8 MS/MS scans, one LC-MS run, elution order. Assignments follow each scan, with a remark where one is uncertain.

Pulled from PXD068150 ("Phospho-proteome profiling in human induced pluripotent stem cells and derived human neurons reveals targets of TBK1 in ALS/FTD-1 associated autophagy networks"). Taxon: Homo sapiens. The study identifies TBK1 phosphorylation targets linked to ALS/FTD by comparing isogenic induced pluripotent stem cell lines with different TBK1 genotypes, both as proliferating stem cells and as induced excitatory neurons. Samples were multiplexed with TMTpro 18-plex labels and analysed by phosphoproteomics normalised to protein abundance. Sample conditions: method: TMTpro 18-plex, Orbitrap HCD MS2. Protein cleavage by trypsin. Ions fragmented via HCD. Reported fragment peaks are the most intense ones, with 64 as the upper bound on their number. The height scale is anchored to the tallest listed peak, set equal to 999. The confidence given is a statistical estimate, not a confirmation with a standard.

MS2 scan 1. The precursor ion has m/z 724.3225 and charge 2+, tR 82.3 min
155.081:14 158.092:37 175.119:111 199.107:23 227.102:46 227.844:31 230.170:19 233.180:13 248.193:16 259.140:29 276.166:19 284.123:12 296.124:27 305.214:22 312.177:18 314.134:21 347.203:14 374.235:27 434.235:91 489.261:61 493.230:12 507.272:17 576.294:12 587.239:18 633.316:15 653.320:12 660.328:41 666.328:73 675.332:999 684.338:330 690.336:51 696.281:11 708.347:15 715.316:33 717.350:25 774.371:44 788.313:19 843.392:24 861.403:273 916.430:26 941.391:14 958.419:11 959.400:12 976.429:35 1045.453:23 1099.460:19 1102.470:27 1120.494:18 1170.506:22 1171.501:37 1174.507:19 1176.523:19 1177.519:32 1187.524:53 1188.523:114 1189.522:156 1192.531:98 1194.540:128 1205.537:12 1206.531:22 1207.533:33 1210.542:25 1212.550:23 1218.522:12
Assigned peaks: y1 (175.119) | y2 (276.166) | y3 (347.203) | y4 (434.235) | y6 (660.328) | y7 (717.350) | y8 (774.371) | y9 (861.403) | y10 (976.429) | b2 (587.239) | b5 (788.313) | y1-17 (158.092) | y2-17 (259.140) | y9-18 (843.392) | y10-18 (958.419) | y10-17 (959.400) | b2-98 (489.261) | b3-98 (576.294) | b4-98 (633.316) | b5-98 (690.336) | b7-98 (916.430) | p-98^2 (675.332) | p-18^2 (715.316) | int(GP) (155.081) | int(PE-28) (199.107) | int(PE) (227.102) | int(GPE) (284.123) | int(PES-18) (296.124) | int(PES) (314.134) | tag ion (305.214)
Putative IDs:
- [TMTpro]-S[Phospho]DSGGPESATR (secure)
Monoisotopic mass: 1446.6313 Da; Species: Homo sapiens; Residues whose order the peaks leave open: P6-E7

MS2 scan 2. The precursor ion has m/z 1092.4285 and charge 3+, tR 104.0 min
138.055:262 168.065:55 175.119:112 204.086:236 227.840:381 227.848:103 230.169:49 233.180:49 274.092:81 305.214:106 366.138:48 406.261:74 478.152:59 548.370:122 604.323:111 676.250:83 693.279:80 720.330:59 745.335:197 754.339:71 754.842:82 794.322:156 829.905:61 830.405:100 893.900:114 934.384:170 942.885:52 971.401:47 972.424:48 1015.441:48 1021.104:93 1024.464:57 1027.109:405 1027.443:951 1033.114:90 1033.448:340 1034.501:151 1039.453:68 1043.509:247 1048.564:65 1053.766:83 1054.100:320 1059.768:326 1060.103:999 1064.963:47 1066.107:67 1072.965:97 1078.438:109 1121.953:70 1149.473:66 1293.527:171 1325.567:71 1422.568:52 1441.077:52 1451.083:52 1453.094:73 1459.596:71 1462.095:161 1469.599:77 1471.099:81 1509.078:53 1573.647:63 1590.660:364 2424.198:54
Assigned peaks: y1 (175.119) | y5 (693.279) | y8 (934.384) | y10 (1078.438) | y11 (1149.473) | y13 (1293.527) | y14 (1422.568) | y16 (1590.660) | b1 (406.261) | y3-17 (478.152) | y5-17 (676.250) | y16-17 (1573.647) | y20-98^2 (972.424) | b3-98 (604.323) | b12-98^2 (794.322) | b15-98^2 (942.885) | b16-98^2 (971.401) | p-98^3 (1059.768) | tag ion (305.214) | p-98^3 13C (1060.103)
Putative IDs:
- [TMTpro]-TES[Phospho]GC[Carbamidomethyl]DAEGRAS[Phospho]PAEGSAGSPGSPTC[Carbamidomethyl]C[Carbamidomethyl]R (probable)
Monoisotopic mass: 3274.2688 Da; Species: Homo sapiens; Residues whose order the peaks leave open: E2-S12, P13-A14, G16-S17, G19-S20, P21-S23, P24-C27

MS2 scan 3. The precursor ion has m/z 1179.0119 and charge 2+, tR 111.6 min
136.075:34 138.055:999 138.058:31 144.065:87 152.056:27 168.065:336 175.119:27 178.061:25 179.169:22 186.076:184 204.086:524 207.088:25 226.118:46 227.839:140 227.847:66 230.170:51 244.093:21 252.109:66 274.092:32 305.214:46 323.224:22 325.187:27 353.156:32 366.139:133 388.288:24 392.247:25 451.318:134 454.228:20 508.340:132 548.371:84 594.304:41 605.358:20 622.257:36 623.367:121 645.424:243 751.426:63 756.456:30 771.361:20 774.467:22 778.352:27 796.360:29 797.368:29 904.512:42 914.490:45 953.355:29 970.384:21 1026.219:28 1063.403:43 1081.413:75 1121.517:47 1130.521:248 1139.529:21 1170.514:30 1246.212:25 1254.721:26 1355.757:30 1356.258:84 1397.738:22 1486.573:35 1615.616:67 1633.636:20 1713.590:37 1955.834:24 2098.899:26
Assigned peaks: y1 (451.318) | y2 (548.371) | y3 (645.424) | y4 (774.467) | b1 (392.247) | b3 (594.304) | b5 (796.360) | y4-18 (756.456) | b5-18 (778.352) | tag ion (305.214) | b5 13C (797.368)
Putative IDs:
- [TMTpro]-SSDSDS[Phospho]DSSSEDEPPK[TMTpro] (uncertain)
- [TMTpro]-SSDSDSDS[Phospho]SSEDEPPK[TMTpro] (outside chance)
- [TMTpro]-SSDSDSDSSS[Phospho]EDEPPK[TMTpro] (outside chance)
- [TMTpro]-SSDSDSDSS[Phospho]SEDEPPK[TMTpro] (outside chance)
The fragments leave the site open.
Species: Homo sapiens

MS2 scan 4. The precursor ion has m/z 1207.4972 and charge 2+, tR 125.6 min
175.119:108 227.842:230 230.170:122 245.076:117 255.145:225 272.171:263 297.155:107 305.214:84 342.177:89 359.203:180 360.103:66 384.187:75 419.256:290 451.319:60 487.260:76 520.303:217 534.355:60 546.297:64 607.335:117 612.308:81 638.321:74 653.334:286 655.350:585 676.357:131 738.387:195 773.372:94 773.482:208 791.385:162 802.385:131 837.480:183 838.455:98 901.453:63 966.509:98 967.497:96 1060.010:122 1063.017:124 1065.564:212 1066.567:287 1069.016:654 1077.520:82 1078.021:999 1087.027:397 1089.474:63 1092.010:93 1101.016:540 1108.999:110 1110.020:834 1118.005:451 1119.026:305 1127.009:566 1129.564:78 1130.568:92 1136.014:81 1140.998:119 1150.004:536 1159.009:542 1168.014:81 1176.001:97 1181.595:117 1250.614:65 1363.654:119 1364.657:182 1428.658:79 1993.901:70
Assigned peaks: y1 (175.119) | y2 (272.171) | y3 (359.203) | y4 (487.260) | y6 (655.350) | y7 (802.385) | y8 (901.453) | y10 (1129.564) | b1 (419.256) | b2 (520.303) | b3 (607.335) | y2-17 (255.145) | y3-17 (342.177) | y6-17 (638.321) | y7-64 (738.387) | y10-64 (1065.564) | b4-98 (676.357) | b5-98 (791.385) | int(PAQ) (297.155) | int(PAQS) (384.187) | tag ion (305.214) | y10 13C (1130.568)
Putative IDs:
- [TMTpro]-NTSS[Phospho]DNS[Phospho]DVEVM[Oxidation]PAQSPR (secure)
Monoisotopic mass: 2412.9831 Da; Species: Homo sapiens; Residues whose order the peaks leave open: S4-D8, V9-E10, P13-A14

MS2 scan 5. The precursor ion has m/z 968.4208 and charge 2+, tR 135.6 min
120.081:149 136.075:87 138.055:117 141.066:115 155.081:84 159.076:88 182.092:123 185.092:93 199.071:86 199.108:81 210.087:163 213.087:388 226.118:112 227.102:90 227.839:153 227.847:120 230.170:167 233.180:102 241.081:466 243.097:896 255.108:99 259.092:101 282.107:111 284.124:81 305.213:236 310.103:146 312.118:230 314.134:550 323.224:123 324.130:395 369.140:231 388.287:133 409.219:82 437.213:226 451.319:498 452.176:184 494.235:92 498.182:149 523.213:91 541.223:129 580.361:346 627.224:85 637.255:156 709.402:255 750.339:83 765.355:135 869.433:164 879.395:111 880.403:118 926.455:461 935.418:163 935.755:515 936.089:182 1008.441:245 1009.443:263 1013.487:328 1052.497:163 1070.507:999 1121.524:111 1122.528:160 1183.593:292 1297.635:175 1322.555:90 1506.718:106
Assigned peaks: y1 (451.319) | y2 (580.361) | y3 (709.402) | y4 (869.433) | y5 (926.455) | y6 (1013.487) | y7 (1070.507) | y8 (1183.593) | y9 (1297.635) | b2 (243.097) | b3 (314.134) | y7-18 (1052.497) | b6-98 (541.223) | tag ion (305.213)
Putative IDs:
- [Acetyl]-AEASS[Phospho]ANLGSGC[Carbamidomethyl]EEK[TMTpro] (uncertain)
- [Acetyl]-AEAS[Phospho]SANLGSGC[Carbamidomethyl]EEK[TMTpro] (uncertain)
The fragments leave the site open.
Species: Homo sapiens

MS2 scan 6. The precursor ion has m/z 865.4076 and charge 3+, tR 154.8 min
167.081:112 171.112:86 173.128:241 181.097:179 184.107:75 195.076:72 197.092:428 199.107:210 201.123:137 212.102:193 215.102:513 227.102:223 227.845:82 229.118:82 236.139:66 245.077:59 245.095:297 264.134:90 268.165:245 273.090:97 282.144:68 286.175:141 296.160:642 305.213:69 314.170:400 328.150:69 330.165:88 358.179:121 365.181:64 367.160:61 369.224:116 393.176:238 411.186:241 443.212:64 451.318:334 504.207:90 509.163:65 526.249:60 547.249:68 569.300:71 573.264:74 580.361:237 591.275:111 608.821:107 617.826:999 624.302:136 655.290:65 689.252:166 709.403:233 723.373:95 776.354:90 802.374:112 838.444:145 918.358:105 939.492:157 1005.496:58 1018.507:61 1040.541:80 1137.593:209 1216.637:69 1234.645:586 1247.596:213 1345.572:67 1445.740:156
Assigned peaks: y1 (451.318) | y2 (580.361) | y3 (709.403) | y4 (838.444) | y5 (939.492) | y6 (1040.541) | y7 (1137.593) | y7^2 (569.300) | y8 (1234.645) | y8^2 (617.826) | y10 (1445.740) | y10^2 (723.373) | b2 (215.102) | b3 (314.170) | b4 (443.212) | y8-18 (1216.637) | y8-18^2 (608.821) | b2-18 (197.092) | b3-18 (296.160) | a3 (286.175) | int(PT-28) (171.112) | int(TV-28) (173.128) | int(PT-18) (181.097) | int(PN-28) (184.107) | int(PT) (199.107) | int(TV) (201.123) | int(PN) (212.102) | int(EP) (227.102) | int(VE) (229.118) | int(PET) (328.150) | int(TVE) (330.165) | int(PETT[Phospho]) (509.163) | int(PPTTE) (526.249) | int(PPTTEE) (655.290) | tag ion (305.213)
Putative IDs:
- [Acetyl]-ATVEPETT[Phospho]PTPNPPTTEEEK[TMTpro] (uncertain)
- [Acetyl]-ATVEPETTPT[Phospho]PNPPTTEEEK[TMTpro] (outside chance)
- [Acetyl]-ATVEPET[Phospho]TPTPNPPTTEEEK[TMTpro] (outside chance)
The fragments leave the site open.
Species: Homo sapiens

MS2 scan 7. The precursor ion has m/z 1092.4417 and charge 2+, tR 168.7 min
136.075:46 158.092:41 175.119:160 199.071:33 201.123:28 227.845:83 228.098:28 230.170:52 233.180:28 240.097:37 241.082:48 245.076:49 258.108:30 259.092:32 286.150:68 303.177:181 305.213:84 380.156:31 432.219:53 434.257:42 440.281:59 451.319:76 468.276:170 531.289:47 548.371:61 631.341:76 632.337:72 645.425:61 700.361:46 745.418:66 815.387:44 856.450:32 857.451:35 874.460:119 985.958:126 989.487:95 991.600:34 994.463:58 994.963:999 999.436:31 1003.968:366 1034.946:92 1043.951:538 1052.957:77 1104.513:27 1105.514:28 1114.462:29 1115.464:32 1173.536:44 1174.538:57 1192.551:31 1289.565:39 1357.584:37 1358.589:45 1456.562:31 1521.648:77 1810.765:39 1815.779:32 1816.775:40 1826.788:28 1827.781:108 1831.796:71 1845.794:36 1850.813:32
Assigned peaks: y1 (175.119) | y2 (303.177) | y3 (432.219) | y4 (531.289) | y5 (632.337) | y6 (745.418) | y7 (874.460) | y8 (989.487) | y9 (1104.513) | b1 (468.276) | b2 (631.341) | y1-17 (158.092) | y2-17 (286.150) | y7-18 (856.450) | y10-98 (1173.536) | b3-98 (700.361) | b4-98 (815.387) | a1 (440.281) | immonium Y (136.075) | tag ion (305.213) | y7-18 13C (857.451) | y9 13C (1105.514) | y10-98 13C (1174.538)
Putative IDs:
- [TMTpro]-YYS[Phospho]DS[Phospho]DDELTVEQR (secure)
Monoisotopic mass: 2182.8669 Da; Species: Homo sapiens; Residues whose order the peaks leave open: S3-S5

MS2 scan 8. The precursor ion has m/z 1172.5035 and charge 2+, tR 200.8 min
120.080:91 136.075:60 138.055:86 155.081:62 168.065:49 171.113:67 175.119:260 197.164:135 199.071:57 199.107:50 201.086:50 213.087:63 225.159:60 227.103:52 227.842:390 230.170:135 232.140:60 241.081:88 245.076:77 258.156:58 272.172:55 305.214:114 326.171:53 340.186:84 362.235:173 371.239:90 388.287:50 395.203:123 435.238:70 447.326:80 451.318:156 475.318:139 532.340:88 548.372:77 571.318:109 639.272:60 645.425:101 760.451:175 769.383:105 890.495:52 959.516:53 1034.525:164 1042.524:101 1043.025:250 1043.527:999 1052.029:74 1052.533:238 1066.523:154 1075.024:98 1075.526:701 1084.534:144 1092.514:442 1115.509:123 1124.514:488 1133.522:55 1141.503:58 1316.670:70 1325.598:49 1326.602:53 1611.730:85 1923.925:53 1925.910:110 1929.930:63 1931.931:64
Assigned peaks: y1 (175.119) | y3 (435.238) | b1 (362.235) | b2 (475.318) | b3 (532.340) | b4 (645.425) | b5 (760.451) | y2-64 (258.156) | y3-64 (371.239) | y5-64 (571.318) | a2 (447.326) | tag ion (305.214)
Putative IDs:
- [TMTpro]-GIGLDES[Phospho]ELDS[Phospho]EAELM[Oxidation]R (probable)
Monoisotopic mass: 2342.9915 Da; Species: Homo sapiens; Residues whose order the peaks leave open: E6-E14, L15-M16